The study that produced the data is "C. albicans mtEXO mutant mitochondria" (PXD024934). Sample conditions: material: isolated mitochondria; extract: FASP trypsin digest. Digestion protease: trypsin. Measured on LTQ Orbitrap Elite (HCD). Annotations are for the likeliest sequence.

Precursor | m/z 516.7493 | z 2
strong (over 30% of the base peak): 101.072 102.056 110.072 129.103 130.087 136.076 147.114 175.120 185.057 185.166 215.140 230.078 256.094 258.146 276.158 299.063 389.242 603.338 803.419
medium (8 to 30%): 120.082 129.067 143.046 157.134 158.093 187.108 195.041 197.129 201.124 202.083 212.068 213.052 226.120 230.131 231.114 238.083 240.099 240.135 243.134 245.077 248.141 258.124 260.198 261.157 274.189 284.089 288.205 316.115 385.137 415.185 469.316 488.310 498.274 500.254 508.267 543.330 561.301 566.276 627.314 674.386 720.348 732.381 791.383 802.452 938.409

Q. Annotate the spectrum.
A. 147.114 -> y1 | 276.158 -> y2 | 389.242 -> y3 | 488.310 -> y4 | 603.338 -> y5 | 732.381 -> y6 | 803.419 -> y7 | 230.078 -> b2 | 129.103 -> y1-H2O | 130.087 -> y1-NH3 | 258.146 -> y2-H2O | 212.068 -> b2-H2O | 213.052 -> b2-NH3 | 284.089 -> b3-NH3 | 202.083 -> a2 | 316.115 -> internal AED | 415.185 -> internal AEDV | 102.056 -> imm(E)

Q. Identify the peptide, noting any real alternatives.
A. DNAEDVIEK
Confidence in the match: near certain

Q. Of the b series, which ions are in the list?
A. b2.

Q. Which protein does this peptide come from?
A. Oxidoreductase (FET33, Q5A503), residues 602 to 610.